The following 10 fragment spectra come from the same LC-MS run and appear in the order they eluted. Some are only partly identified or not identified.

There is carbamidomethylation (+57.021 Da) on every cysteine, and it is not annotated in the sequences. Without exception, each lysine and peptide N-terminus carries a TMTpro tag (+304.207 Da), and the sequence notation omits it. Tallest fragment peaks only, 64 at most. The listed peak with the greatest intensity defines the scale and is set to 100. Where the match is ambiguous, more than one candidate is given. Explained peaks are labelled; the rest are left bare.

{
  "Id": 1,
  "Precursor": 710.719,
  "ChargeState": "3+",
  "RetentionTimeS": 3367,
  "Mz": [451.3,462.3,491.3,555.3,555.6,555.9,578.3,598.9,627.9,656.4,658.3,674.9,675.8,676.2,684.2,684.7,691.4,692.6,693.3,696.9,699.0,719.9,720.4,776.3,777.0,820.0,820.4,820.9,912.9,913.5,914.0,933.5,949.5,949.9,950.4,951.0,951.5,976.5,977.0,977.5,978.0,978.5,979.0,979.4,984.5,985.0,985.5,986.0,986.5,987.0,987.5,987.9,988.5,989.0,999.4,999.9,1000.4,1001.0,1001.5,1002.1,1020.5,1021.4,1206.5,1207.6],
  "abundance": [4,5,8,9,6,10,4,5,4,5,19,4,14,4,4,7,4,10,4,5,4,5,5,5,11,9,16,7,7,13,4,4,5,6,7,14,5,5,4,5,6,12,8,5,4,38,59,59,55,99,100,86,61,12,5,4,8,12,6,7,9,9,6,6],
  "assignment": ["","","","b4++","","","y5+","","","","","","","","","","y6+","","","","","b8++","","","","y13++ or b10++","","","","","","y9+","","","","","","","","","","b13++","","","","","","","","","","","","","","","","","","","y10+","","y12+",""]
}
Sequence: WKGESGGQISGQMR at M+1
Match confidence: fairly confident, 90%
Intensity explained: 7%; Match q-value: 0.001

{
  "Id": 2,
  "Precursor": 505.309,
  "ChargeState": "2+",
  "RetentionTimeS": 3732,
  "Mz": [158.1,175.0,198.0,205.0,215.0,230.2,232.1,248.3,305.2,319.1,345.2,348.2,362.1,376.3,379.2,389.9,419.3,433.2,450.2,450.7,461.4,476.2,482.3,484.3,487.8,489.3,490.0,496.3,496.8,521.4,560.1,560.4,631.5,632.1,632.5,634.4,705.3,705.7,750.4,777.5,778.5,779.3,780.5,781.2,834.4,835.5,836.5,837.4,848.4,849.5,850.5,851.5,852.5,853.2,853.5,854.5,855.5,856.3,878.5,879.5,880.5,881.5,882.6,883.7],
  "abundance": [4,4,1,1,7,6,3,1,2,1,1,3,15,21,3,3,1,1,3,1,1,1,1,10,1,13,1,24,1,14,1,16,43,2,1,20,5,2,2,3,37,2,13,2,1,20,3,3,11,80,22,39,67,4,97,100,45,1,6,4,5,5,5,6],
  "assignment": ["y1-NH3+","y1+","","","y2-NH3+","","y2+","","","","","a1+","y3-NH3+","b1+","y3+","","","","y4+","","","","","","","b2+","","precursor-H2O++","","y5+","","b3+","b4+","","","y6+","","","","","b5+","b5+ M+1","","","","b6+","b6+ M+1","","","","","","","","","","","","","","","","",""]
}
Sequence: AIAAFGR
Match confidence: confident, 99%
Intensity explained: 31%; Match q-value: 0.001

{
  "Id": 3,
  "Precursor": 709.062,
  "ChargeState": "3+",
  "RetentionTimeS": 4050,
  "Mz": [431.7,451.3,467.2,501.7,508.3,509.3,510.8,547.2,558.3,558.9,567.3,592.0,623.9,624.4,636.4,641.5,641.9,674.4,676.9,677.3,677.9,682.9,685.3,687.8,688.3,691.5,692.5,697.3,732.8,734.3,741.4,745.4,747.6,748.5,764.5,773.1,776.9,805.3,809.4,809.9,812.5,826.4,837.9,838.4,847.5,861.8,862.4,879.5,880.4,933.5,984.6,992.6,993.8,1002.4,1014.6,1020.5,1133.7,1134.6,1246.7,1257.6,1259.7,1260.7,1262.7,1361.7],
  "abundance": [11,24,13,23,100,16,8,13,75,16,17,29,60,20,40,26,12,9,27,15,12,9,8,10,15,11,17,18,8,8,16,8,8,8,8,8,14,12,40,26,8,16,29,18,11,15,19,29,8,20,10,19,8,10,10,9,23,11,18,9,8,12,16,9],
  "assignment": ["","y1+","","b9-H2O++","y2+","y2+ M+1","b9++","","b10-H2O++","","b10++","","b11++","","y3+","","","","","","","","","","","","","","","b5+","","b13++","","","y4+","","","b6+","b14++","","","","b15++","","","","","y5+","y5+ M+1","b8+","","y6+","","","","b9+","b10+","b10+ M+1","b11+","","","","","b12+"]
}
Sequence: N[+0.9840]GGSLAGASIIDQQGK
Match confidence: fairly confident, 95%
Intensity explained: 53%; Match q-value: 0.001

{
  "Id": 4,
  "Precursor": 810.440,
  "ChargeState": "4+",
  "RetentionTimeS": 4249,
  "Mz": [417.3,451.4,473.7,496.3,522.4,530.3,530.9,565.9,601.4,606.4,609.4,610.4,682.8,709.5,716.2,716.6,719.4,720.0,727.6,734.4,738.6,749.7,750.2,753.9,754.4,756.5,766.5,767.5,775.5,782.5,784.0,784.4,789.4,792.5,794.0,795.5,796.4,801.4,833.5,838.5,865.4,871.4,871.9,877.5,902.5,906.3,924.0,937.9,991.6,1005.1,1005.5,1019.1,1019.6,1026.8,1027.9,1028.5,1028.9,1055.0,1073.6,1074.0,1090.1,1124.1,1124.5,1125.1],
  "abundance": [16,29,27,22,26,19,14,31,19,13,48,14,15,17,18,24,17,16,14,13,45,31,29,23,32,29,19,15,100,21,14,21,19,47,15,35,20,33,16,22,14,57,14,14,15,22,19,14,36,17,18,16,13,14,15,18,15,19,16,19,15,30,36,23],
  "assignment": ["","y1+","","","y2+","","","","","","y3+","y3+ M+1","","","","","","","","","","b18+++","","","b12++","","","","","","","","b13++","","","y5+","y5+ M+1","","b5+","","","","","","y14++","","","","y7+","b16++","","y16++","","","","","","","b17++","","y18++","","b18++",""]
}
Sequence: NSQAQLLAAYAAACRDHTPVSVSAK at M+1
Match confidence: confident, 99%
Intensity explained: 28%; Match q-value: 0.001

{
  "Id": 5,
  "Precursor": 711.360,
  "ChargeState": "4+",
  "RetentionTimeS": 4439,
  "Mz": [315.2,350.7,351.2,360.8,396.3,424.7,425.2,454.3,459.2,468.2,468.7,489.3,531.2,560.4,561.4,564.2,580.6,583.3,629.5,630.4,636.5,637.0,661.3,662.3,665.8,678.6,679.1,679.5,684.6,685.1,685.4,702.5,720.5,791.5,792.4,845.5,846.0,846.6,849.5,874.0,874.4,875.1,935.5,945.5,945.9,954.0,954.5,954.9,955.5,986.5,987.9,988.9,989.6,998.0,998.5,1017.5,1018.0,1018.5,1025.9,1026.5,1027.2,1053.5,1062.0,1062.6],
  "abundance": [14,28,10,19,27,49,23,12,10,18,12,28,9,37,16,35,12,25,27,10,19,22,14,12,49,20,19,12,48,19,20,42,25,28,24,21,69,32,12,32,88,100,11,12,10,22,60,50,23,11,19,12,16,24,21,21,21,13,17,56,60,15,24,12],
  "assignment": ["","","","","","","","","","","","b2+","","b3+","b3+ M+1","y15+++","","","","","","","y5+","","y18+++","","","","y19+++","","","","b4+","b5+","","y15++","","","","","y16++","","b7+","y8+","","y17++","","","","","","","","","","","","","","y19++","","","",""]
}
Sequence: LAACAGSCGPGNLHLINGLYDAHR at M+1
Match confidence: leaning, 75%
Alternatives: LAACAGSCGPGN[+0.9840]LHLINGLYDAHR, doubtful, 10%

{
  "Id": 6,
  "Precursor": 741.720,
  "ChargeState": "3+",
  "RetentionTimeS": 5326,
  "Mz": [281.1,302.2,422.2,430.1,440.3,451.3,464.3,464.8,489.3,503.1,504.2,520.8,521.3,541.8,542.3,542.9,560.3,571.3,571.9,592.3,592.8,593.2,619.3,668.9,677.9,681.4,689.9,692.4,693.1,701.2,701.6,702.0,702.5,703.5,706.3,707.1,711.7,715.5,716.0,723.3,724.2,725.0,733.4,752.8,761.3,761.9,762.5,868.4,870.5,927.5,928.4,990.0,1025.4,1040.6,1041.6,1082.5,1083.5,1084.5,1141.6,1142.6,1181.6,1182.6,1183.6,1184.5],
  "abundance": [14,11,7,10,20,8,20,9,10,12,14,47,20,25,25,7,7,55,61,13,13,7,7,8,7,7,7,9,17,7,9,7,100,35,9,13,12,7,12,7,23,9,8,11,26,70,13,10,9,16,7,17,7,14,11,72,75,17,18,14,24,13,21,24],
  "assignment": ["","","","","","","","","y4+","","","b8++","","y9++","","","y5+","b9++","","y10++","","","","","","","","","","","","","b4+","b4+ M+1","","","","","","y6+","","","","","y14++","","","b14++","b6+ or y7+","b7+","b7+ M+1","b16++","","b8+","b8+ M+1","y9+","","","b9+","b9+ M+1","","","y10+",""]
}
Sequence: NSPVPAGITPDFYAGWAR
Match confidence: fairly confident, 90%
Intensity explained: 44%; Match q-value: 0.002

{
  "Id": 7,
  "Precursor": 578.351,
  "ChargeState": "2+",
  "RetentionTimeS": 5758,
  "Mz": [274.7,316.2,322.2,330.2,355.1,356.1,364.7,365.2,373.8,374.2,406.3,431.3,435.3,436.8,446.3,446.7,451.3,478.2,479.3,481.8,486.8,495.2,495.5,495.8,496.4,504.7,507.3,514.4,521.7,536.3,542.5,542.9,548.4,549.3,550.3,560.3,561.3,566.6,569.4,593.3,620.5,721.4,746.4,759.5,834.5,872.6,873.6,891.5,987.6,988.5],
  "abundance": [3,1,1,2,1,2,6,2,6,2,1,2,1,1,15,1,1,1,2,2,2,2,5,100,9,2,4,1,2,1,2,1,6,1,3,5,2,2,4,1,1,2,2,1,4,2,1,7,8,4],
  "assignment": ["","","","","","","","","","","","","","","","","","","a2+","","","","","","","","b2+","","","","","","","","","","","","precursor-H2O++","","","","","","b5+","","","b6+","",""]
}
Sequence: TTLTIGVF
Match confidence: fairly confident, 90%
Intensity explained: 9%; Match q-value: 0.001

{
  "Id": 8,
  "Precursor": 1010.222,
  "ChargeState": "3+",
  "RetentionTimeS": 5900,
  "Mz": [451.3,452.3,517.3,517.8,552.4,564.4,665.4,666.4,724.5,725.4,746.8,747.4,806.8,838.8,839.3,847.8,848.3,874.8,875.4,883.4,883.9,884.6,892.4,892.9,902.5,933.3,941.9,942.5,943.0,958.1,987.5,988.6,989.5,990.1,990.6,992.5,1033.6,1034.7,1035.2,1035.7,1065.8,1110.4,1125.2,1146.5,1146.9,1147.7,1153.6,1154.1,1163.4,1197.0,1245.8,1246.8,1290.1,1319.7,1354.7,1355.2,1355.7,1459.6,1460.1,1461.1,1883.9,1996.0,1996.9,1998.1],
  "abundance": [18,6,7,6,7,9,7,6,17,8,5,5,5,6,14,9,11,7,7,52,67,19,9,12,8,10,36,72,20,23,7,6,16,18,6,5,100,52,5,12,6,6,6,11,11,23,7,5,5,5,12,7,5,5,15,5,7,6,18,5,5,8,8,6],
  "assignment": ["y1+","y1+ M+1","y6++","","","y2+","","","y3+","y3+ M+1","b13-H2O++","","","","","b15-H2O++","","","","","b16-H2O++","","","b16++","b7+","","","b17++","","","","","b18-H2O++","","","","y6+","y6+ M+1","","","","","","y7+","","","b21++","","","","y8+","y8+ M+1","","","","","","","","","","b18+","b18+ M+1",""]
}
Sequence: GGPLSDAYTGDTATTAVLPVLCLK
Match confidence: fairly confident, 90%
Intensity explained: 50%; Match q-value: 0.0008

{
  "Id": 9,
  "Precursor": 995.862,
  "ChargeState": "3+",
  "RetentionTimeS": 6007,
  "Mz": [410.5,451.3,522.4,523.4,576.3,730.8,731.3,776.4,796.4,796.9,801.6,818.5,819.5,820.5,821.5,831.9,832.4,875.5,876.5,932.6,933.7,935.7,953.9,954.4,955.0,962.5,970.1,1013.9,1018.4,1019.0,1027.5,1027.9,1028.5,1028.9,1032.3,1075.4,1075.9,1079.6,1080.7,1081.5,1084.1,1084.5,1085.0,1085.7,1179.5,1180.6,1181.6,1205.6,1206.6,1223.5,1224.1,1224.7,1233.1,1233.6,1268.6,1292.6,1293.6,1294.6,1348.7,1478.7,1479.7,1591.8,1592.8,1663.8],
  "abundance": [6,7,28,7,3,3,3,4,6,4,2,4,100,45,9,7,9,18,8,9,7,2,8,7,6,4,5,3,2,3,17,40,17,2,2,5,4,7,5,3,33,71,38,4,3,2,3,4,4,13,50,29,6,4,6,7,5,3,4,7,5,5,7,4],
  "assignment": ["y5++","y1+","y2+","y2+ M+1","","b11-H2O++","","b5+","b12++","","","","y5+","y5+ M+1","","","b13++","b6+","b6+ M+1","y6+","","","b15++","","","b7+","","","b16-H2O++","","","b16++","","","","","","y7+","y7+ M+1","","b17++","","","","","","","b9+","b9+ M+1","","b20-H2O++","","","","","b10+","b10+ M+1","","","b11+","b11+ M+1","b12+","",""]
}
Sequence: N[+0.9840]AADVVSDQSWLADEFIPTVAK
Match confidence: fairly confident, 90%
Intensity explained: 59%; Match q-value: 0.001

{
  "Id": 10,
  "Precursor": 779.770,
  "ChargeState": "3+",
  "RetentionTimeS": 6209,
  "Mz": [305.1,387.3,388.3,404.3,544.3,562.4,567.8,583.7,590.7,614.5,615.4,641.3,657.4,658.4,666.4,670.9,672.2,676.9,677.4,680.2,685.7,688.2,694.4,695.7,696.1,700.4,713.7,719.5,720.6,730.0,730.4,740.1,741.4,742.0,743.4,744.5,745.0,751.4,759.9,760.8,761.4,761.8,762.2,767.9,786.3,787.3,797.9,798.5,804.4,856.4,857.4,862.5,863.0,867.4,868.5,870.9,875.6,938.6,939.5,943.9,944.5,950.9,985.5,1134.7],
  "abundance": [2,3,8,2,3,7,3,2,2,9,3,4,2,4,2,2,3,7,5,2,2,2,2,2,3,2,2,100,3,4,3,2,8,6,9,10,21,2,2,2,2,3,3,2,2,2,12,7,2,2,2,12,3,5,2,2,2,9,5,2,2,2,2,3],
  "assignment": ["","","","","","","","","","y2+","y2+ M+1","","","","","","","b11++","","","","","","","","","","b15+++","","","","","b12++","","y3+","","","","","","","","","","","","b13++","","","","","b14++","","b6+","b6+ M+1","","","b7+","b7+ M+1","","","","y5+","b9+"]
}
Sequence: VSTAGFAPVFAELEKY
Match confidence: fairly confident, 90%
Intensity explained: 53%; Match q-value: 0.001

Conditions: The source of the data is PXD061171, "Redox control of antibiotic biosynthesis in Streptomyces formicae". The sample comes from Streptomyces formicae. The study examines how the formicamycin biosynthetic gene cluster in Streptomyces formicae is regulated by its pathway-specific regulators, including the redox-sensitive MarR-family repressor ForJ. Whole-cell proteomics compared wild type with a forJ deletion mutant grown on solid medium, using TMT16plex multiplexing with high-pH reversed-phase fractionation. Sample details: material: whole-cell biomass; medium: SFM agar; time: 5 days growth. The proteins had been digested by trypsin. Acquisition details: instrument Orbitrap Eclipse, fragmentation CID. Fragment tolerance: 0.5 m/z.